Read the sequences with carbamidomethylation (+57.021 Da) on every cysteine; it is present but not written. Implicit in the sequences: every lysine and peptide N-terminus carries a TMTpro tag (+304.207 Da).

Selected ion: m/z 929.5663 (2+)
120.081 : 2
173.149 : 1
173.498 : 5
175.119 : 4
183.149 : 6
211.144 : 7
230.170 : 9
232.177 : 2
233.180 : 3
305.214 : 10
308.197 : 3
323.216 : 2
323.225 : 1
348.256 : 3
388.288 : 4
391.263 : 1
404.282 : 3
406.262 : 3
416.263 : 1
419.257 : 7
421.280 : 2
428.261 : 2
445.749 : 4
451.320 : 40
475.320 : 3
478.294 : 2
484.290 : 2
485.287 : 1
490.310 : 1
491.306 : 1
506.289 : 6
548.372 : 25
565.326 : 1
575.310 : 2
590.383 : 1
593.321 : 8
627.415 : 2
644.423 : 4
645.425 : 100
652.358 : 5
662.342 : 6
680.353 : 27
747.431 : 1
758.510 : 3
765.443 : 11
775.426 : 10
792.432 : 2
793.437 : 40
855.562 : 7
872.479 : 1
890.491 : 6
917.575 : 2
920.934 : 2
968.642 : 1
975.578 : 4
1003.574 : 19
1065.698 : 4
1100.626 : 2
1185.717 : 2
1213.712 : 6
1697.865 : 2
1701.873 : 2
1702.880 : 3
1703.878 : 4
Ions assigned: y1 = 451.320, y2 = 548.372, y3 = 645.425, y4 = 758.510, y5 = 855.562, y6 = 968.642, y7 = 1065.698, b1 = 419.257, b2 = 506.289, b3 = 593.321, b4 = 680.353, b5 = 793.437, b6 = 890.491, b7 = 1003.574, b8 = 1100.626, b9 = 1213.712, y3-H2O = 627.415, b3-H2O = 575.310, b4-H2O = 662.342, b5-H2O = 775.426, b6-H2O = 872.479, a1 = 391.263, a2 = 478.294, a3 = 565.326, a4 = 652.358, a5 = 765.443, a7 = 975.578, a9 = 1185.717, int. LP-CO = 183.149, int. LP = 211.144, int. PLP = 308.197, int. LPLP = 421.280, whole tag = 305.214
Interpretation: NSSSLPLPLPPK
Reliability: very high, 99%
Modified residues: only the fixed ones; Matched intensity: 82%; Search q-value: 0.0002; From protein: Phosphatidylinositol 4,5-bisphosphate 3-kinase catalytic subunit beta isoform (Pik3cb, Q9Z1L0); Species: Rattus norvegicus; Residues the ladder does not order: none

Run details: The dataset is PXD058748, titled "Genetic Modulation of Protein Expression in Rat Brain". Origin (species): Rattus norvegicus. Recorded for this sample: material: whole brain. The proteins were cleaved with trypsin. Instrument: Orbitrap Fusion, HCD.